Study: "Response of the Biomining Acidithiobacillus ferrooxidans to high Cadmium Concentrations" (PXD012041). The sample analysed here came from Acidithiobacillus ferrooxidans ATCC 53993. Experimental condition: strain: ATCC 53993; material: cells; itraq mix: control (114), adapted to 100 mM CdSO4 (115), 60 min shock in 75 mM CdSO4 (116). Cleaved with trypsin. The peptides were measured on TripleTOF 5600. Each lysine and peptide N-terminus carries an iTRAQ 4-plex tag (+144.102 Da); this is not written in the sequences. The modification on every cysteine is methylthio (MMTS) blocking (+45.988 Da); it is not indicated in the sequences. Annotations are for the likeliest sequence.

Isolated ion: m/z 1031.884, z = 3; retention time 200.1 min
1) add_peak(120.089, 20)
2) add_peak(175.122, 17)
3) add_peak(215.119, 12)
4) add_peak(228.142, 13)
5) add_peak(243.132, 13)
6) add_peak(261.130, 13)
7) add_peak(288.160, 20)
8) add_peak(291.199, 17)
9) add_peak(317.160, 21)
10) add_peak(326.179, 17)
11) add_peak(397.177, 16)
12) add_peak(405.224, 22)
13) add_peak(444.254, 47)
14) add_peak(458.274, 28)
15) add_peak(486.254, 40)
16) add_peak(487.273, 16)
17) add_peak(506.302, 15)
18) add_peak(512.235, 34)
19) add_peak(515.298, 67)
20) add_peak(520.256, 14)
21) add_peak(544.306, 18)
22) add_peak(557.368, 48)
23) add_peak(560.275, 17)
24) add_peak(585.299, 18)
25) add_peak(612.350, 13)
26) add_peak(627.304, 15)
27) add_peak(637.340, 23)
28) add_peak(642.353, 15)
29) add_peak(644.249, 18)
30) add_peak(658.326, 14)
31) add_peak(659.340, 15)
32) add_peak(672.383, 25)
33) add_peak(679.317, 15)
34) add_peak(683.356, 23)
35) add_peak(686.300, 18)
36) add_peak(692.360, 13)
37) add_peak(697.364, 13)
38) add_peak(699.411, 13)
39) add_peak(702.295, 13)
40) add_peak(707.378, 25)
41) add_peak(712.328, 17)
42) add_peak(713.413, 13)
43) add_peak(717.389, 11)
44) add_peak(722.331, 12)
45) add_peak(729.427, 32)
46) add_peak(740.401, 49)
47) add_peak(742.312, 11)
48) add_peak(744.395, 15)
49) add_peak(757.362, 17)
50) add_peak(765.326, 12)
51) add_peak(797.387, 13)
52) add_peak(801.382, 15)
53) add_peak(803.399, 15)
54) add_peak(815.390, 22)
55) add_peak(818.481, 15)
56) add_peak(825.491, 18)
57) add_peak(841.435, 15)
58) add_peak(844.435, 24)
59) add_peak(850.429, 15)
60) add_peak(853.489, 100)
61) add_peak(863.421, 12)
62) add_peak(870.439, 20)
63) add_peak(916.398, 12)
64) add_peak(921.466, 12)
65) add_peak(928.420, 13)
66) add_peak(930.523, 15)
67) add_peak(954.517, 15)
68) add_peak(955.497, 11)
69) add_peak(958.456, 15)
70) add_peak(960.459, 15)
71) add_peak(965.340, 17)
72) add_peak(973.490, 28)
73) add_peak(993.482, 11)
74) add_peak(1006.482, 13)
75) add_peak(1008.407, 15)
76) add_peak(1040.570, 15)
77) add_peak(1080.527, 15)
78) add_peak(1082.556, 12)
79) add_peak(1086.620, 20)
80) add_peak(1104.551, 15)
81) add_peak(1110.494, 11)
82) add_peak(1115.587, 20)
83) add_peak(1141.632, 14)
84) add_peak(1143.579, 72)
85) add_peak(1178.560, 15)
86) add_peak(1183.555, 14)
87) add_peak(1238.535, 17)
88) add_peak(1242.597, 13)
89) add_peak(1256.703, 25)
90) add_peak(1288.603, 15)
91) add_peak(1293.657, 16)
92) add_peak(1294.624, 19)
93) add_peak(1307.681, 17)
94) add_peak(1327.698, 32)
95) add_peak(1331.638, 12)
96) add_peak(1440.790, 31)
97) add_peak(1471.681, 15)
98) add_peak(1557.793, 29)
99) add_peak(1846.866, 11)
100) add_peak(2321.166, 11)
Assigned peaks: 175.122 is y1 +R | 557.368 is y5 | 729.427 is y7 +GD | 844.435 is y8 +D | 973.490 is y9 +E | 1143.579 is y11 +GI | 1256.703 is y12 +L | 1327.698 is y13 +A | 1440.790 is y14 +L | 444.254 is b3 +EVA | 515.298 is b4 +A | 612.350 is b5 +P | 740.401 is b6 +Q | 853.489 is b7 +L | 1293.657 is b11 | 955.497 is y9-H2O | 825.491 is a7 | 512.235 is internal PEVDA
Call: EVAAPQLPEVDAAFALALGIEDGDVAVLR [0.99]
Mods: only the fixed ones
Chemical formula: C136[13C]3H225N34[15N]O44
Matched intensity: 33%
Source protein: Trigger factor (tig, A0A179B7A1)
Organism: Acidithiobacillus ferrooxidans
Neutral mass: 3092.630 Da